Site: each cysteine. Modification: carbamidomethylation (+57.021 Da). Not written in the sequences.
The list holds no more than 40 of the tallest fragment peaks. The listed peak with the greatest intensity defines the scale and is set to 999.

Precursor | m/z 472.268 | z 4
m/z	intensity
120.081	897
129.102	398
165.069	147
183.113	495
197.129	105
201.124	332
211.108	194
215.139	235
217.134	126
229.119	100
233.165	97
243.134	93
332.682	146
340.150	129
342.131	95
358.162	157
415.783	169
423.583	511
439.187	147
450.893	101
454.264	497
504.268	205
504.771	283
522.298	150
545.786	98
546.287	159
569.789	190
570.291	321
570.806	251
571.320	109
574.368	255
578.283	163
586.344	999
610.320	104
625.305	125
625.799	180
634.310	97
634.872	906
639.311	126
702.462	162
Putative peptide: EVEIFPPEDKKAIRSK, 0.90
Intensity explained: 56% | Backbone bonds with an ion: 7 of 15 | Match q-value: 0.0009 | Protein: NADH dehydrogenase [ubiquinone] 1 alpha subcomplex assembly factor 4 (NDUFAF4, Q9P032)
Labelled peaks: 120.081 is F immonium; 129.102 is y1-18; 201.124 is a2; 211.108 is b2-18; 215.139 is internal EI-28; 229.119 is b2; 243.134 is internal EI; 340.150 is b3-18; 342.131 is internal PED; 358.162 is b3; 415.783 is y7^2+; 423.583 is y11^3+; 574.368 is y5; 586.344 is y10^2+; 634.872 is y11^2+; 702.462 is y6

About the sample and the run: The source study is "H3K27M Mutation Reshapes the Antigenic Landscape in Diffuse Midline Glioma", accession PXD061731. The biological source of the sample is Homo sapiens. Conditions of this sample: strain: BT245; material: cells; genotype: H3K27M knockout (mutant H3F3A allele disrupted); health: diffuse midline glioma, H3K27-altered; treatment: untreated; medium: tumour stem medium; extract: HLA class I immunoprecipitation (W6/32). No protease was used to prepare these peptides. Peptides were fragmented with HCD and the spectra were recorded on Orbitrap Exploris 480.